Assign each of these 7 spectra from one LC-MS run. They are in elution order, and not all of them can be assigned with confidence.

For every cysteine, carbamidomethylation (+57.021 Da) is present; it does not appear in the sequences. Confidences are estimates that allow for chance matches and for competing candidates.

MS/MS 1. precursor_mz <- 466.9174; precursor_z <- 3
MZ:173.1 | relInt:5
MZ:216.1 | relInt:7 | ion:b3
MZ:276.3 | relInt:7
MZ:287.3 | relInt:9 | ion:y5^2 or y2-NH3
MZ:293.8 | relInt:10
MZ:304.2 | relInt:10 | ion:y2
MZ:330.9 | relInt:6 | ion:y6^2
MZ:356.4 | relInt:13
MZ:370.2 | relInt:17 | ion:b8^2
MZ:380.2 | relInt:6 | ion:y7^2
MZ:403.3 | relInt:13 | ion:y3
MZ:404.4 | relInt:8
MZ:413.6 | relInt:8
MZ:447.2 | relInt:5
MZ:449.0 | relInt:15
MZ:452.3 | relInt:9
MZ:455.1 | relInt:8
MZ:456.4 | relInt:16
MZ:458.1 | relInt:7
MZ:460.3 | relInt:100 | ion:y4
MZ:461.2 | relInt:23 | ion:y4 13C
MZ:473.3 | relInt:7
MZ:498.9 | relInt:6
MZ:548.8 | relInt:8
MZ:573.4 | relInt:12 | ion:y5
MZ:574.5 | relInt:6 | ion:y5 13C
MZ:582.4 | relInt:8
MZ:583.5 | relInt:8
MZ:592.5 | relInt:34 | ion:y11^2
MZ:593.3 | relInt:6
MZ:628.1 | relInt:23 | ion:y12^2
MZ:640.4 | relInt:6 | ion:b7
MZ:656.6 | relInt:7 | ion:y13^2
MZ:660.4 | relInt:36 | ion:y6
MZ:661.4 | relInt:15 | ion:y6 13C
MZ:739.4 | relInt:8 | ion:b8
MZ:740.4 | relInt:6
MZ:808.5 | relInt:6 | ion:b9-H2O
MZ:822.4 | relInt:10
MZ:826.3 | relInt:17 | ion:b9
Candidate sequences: {"SGASTHVVSIGVER": 0.99}
Bond coverage: 9 of 13
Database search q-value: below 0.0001
Measured neutral mass: 1397.730 Da

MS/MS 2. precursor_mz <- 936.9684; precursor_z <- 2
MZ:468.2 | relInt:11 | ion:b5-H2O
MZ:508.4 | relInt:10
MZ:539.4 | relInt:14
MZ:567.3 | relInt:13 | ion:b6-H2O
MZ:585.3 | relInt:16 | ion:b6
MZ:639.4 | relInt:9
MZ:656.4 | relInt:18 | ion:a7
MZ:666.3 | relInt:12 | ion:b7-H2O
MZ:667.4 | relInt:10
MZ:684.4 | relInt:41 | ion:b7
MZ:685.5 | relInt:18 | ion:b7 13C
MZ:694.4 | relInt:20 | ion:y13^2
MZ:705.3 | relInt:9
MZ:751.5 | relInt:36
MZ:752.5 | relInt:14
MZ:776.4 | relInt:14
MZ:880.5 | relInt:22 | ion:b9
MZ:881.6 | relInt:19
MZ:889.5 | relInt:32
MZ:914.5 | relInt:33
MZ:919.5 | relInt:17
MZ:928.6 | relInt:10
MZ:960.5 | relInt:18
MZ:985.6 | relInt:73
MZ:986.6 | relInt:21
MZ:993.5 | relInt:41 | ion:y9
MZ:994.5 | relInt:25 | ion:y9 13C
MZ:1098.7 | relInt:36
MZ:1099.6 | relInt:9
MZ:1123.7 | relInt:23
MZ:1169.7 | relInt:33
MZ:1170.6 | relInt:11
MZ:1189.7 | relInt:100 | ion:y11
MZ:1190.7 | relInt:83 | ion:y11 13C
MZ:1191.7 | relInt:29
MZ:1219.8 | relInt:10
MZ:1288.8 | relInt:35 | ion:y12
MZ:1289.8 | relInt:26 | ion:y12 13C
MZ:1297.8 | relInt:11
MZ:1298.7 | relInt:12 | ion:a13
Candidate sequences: {"EGIEGVVPVPM(ox)SDGEITK": 0.60}
Measured neutral mass: 1871.922 Da

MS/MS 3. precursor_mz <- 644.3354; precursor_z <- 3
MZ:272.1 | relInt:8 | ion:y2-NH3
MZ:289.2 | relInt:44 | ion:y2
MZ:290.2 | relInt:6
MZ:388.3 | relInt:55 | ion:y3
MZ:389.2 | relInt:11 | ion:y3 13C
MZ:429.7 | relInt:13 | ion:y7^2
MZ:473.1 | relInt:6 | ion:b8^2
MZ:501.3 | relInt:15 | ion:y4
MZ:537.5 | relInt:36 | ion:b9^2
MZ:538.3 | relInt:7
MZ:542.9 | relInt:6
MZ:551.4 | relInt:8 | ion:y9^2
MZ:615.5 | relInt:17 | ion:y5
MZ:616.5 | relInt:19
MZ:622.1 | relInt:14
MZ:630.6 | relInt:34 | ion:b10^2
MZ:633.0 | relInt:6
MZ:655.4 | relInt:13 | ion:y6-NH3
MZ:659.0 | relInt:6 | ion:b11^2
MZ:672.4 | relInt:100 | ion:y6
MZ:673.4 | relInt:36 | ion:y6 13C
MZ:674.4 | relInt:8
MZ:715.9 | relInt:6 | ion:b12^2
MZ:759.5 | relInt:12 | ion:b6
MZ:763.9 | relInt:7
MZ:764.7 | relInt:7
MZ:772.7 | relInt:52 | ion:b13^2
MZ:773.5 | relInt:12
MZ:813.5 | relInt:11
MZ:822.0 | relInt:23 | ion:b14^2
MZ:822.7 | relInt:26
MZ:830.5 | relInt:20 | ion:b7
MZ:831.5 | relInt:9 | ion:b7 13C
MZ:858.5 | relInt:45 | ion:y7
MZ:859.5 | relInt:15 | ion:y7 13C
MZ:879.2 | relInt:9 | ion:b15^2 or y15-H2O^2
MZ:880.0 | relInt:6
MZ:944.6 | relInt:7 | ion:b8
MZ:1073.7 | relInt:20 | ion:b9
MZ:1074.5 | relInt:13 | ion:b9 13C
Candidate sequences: {"RVNFELANEWGNLVNR": 0.99}
Bond coverage: 9 of 15
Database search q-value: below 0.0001
From protein: Methionine--tRNA ligase (metG, U1EWJ4)
Measured neutral mass: 1929.984 Da

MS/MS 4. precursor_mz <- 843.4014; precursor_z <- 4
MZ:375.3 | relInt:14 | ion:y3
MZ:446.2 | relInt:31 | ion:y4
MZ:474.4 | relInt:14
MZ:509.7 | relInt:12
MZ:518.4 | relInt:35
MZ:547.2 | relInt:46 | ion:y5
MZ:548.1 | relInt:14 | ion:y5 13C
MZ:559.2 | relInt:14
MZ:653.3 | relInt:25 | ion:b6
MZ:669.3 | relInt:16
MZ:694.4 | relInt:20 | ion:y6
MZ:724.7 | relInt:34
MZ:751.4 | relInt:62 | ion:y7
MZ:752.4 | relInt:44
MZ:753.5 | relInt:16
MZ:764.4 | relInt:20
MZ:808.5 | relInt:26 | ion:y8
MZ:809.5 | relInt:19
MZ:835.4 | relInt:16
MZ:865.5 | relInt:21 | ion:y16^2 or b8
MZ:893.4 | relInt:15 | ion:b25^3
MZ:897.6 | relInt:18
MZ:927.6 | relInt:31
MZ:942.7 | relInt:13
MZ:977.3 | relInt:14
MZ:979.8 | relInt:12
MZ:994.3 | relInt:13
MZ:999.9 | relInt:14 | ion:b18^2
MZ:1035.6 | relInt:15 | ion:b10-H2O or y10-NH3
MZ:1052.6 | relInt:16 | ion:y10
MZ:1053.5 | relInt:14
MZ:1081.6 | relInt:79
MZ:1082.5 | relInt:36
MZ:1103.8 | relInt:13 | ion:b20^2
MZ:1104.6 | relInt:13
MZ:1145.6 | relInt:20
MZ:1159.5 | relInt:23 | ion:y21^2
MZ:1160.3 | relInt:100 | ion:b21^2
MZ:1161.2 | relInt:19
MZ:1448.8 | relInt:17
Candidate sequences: {"NHACVAVLTSPAQYEDLQHALDEGGFTAAER": 0.90}
Bond coverage: 11 of 30
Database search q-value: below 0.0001
From protein: Bifunctional purine biosynthesis protein PurH (purH, U1F9S8)
Measured neutral mass: 3369.576 Da

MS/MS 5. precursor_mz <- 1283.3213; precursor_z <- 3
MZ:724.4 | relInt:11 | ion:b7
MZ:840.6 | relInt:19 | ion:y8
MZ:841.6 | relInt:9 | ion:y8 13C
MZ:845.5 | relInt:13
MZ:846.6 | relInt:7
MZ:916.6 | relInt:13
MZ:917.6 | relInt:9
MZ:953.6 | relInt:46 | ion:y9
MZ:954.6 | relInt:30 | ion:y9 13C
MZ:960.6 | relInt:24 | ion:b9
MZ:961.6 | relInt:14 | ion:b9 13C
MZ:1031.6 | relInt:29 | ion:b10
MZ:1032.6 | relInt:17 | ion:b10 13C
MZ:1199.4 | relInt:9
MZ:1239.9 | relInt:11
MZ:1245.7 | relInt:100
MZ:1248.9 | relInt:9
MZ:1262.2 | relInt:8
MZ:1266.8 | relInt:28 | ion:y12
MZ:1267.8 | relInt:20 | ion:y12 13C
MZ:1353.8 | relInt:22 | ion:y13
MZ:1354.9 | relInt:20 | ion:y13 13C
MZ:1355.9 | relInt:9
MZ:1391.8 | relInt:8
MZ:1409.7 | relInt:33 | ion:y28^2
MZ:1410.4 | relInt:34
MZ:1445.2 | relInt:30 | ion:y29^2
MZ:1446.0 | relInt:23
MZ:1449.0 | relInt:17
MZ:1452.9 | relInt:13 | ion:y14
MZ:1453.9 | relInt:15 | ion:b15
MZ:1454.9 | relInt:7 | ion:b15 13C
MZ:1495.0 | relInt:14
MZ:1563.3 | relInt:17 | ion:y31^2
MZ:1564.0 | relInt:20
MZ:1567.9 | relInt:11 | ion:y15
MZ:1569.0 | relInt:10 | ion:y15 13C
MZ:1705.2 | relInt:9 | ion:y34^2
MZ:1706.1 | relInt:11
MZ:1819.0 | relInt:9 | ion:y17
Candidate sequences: {"DPQVGQVHVAPGNPGTASFAVNHDVSPTDLPAVVDLAR": 0.90}
Bond coverage: 12 of 37
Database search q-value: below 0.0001
From protein: Phosphoribosylamine--glycine ligase (purD, U1EYA3)
Measured neutral mass: 3846.942 Da

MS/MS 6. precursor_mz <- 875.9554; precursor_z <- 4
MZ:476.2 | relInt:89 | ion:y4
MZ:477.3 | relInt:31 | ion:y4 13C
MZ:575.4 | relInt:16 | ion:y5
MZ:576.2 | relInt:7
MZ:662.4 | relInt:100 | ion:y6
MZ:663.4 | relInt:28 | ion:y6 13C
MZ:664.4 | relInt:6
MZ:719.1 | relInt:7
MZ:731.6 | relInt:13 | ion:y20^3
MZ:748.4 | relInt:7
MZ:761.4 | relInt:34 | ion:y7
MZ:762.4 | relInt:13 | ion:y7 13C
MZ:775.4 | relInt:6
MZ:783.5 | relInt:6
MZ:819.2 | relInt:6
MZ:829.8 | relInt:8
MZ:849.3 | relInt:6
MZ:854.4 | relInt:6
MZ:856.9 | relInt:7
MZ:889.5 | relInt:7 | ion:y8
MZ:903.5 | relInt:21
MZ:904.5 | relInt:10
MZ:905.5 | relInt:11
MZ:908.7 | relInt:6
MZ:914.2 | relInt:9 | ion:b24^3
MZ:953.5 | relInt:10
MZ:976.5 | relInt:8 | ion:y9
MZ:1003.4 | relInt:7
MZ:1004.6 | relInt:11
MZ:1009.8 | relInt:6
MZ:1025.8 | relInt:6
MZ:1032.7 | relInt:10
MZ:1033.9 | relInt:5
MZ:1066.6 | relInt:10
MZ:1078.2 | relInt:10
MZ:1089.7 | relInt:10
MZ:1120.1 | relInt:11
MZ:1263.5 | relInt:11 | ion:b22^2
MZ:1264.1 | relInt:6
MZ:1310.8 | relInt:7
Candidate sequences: {"LTITM(ox)TFDELKPTLDQAYKDIASQVSVPGFR": 0.90}
Bond coverage: 7 of 30
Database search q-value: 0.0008
From protein: Trigger factor (tig, U1FFQ4)
Measured neutral mass: 3499.792 Da

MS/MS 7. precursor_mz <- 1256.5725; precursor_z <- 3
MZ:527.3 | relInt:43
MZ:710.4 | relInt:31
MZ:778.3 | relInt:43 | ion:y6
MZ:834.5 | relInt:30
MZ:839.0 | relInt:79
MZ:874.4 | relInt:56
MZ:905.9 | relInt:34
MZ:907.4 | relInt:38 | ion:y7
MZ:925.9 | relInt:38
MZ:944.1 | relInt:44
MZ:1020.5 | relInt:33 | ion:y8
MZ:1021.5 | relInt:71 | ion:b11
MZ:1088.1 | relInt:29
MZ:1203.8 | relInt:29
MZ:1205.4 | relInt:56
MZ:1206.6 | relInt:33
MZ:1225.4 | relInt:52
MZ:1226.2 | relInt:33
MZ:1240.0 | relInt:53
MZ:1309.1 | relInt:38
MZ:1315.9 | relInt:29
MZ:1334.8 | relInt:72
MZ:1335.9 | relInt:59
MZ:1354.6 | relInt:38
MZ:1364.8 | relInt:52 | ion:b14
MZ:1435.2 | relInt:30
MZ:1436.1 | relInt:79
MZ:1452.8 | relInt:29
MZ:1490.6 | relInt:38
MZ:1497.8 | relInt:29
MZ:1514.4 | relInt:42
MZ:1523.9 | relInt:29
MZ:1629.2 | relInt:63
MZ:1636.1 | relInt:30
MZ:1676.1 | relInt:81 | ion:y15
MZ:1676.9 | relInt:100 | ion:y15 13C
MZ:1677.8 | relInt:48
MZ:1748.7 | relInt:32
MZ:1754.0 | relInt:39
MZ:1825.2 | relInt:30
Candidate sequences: {"GSGEGADAVNYETIMYEAYAPGSVAMLIECLTDNR": 0.90}
Bond coverage: 6 of 34
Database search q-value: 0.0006
From protein: Probable transcriptional regulatory protein H641_01718 (H641_01718, U1F296)
Measured neutral mass: 3766.696 Da

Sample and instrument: Sampled organism(s): Cutibacterium granulosum DSM 20700. Enzyme: trypsin. Instrument: Orbitrap Fusion Lumos, CID. The fragment scans are low resolution (about ±0.5 m/z).